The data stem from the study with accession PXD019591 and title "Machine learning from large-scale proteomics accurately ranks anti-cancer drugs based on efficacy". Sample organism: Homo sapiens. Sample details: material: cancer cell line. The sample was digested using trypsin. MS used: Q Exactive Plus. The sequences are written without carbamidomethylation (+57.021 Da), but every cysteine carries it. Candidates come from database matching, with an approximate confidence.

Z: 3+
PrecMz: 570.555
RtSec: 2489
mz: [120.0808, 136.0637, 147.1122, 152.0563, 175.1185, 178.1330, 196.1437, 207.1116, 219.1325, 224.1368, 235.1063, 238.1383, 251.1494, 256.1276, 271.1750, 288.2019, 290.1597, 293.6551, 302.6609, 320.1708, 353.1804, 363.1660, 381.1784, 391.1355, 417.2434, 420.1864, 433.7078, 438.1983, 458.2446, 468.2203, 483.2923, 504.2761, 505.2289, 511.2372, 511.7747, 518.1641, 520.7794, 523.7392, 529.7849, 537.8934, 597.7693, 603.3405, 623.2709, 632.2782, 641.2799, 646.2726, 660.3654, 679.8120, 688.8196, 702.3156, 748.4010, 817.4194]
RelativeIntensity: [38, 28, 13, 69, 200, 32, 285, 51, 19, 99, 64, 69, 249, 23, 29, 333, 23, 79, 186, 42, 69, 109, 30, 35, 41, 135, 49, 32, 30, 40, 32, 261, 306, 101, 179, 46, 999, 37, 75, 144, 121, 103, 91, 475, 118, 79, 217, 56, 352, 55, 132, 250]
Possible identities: {"HLS[Phospho]MQS[Phospho]FDESGRR": "high"}
Chemical formula: C63H102N22O28P2S; Bond coverage: 5 of 12; Source protein: Ninein (NIN, Q8N4C6); Location: 267-279; Measured neutral mass: 1708.643 Da
What each peak is:
* 120.0808 = F immonium
* 175.1185 = y1
* 238.1383 = y4^2
* 251.1494 = b2
* 293.6551 = y5-H2O^2
* 302.6609 = y5^2
* 320.1708 = b3-H3PO4
* 433.7078 = y7^2
* 458.2446 = y4-NH3
* 468.2203 = y8-H3PO4^2
* 537.8934 = precursor-H3PO4^3
* 597.7693 = y10-H3PO4^2
* 702.3156 = y6-NH3